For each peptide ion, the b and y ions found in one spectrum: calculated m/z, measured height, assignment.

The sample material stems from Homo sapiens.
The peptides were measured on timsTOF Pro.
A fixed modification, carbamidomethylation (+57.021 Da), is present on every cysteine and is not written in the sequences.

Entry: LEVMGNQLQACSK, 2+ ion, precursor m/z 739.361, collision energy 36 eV
	243.134 : 100 "b(2)"
	342.202 : 90 "b(3)"
	465.213 : 63 "y(4)"
	593.271 : 56 "y(5)"
	706.355 : 69 "y(6)"
	834.414 : 47 "y(7)"
	885.450 : 7 "b(8)"
	948.457 : 53 "y(8)"
	1005.478 : 23 "y(9)"
	1013.508 : 45 "b(9)"
	1136.519 : 58 "y(10)"
	1235.587 : 38 "y(11)"

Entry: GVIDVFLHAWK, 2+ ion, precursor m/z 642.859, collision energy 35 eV
	333.192 : 58 "y(2)"
	385.208 : 63 "b(4)"
	484.277 : 81 "b(5)"
	541.288 : 100 "y(4)"
	654.372 : 27 "y(5)"
	801.441 : 42 "y(6)"
	900.509 : 84 "y(7)"
	1015.536 : 53 "y(8)"
	1128.620 : 30 "y(9)"

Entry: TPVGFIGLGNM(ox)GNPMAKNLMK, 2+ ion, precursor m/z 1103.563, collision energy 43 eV
	298.176 : 42 "b(3)"
	502.266 : 49 "b(5)"
	835.453 : 44 "y(7)"
	932.506 : 100 "y(8)"
	1046.549 : 51 "y(9)"
	1103.555 : 78 "b(11)"
	1103.570 : 47 "y(10)"
	1160.577 : 25 "b(12)"
	1274.620 : 4 "b(13)"